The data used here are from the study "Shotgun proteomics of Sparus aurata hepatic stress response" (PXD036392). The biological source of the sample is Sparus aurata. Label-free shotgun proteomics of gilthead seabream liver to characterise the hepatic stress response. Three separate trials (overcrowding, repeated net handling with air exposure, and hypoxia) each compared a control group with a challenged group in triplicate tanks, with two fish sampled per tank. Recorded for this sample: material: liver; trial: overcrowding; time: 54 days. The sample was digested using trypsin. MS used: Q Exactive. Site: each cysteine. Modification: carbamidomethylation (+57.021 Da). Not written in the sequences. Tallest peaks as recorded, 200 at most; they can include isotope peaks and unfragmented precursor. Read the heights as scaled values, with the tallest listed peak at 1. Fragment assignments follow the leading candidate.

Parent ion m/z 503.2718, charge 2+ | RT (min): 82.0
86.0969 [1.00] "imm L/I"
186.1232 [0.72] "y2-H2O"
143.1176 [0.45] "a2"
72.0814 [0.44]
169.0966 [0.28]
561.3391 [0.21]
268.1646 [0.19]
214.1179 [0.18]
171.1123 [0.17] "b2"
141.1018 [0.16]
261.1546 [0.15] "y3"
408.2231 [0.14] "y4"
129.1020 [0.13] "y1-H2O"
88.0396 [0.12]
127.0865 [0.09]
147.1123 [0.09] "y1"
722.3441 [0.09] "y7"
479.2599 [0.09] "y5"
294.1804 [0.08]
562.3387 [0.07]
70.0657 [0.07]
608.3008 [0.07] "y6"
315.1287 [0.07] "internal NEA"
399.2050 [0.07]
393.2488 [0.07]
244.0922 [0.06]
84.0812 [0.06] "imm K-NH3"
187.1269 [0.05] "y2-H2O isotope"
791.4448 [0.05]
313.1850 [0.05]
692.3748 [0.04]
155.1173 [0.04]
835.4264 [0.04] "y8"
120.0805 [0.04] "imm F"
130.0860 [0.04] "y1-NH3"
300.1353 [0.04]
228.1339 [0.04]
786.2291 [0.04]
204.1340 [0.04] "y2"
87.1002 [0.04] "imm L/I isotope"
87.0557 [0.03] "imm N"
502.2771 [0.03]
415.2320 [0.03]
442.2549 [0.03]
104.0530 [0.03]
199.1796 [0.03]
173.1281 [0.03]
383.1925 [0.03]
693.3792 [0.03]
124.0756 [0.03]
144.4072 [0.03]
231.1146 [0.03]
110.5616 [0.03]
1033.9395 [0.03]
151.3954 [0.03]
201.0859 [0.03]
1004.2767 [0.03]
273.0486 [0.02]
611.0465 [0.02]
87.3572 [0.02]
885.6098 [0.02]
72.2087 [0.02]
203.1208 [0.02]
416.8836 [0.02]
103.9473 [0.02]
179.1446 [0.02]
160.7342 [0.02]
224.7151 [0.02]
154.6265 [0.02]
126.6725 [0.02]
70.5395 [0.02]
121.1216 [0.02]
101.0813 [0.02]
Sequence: GLLNEAFGGK (99%)
Mods: none | Elemental formula: C45H72N12O14 | Precursor mass error: -0.0 ppm | Intensity explained: 53% | Cleavages seen: 8 of 9 | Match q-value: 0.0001 | Species: Sparus aurata